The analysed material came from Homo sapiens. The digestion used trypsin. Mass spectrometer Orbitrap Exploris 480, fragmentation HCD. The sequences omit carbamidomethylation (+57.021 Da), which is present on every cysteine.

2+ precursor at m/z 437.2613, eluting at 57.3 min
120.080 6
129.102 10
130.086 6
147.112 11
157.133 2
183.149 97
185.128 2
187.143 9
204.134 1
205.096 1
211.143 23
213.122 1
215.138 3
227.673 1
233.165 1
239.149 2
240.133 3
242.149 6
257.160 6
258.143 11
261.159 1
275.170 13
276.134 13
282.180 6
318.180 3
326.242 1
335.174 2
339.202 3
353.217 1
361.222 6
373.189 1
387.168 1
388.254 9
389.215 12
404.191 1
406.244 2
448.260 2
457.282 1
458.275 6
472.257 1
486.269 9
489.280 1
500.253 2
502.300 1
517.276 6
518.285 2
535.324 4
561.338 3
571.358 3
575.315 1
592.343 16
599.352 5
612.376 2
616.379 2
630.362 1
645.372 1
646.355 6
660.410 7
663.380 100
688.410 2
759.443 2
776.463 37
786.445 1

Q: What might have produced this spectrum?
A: PIAGFLQK
Confidence in the match: 0.99

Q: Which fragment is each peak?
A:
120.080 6 imm F
129.102 10 y1-H2O
130.086 6 y1-NH3
147.112 11 y1
157.133 2 int. IA-CO
183.149 97 a2
185.128 2 int. IA
187.143 9 ?
204.134 1 ?
205.096 1 int. GF
211.143 23 b2
213.122 1 ?
215.138 3 ?
227.673 1 ?
233.165 1 int. FL-CO
239.149 2 ?
240.133 3 ?
242.149 6 int. LQ
257.160 6 y2-H2O
258.143 11 y2-NH3
261.159 1 int. FL
275.170 13 y2
276.134 13 int. AGF
282.180 6 b3
318.180 3 int. GFL
326.242 1 ?
335.174 2 ?
339.202 3 b4
353.217 1 ?
361.222 6 ?
373.189 1 ?
387.168 1 ?
388.254 9 y3
389.215 12 int. FLQ
404.191 1 ?
406.244 2 ?
448.260 2 ?
457.282 1 ?
458.275 6 a5
472.257 1 ?
486.269 9 b5
489.280 1 ?
500.253 2 ?
502.300 1 ?
517.276 6 ?
518.285 2 ?
535.324 4 y4
561.338 3 ?
571.358 3 a6
575.315 1 y5-NH3
592.343 16 y5
599.352 5 b6
612.376 2 ?
616.379 2 ?
630.362 1 ?
645.372 1 ?
646.355 6 y6-NH3
660.410 7 ?
663.380 100 y6
688.410 2 ?
759.443 2 y7-NH3
776.463 37 y7
786.445 1 ?

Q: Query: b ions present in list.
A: b2, b3, b4, b5 and b6.

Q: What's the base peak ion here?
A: Ion: y6. m/z: 663.380. Corresponds to the last 6 residues (AGFLQK), charge 1+.

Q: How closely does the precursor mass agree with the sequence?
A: We calculate m/z 437.2633, so the error is -4.5 ppm.

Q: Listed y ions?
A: y1, y2, y3, y4, y5, y6 and y7.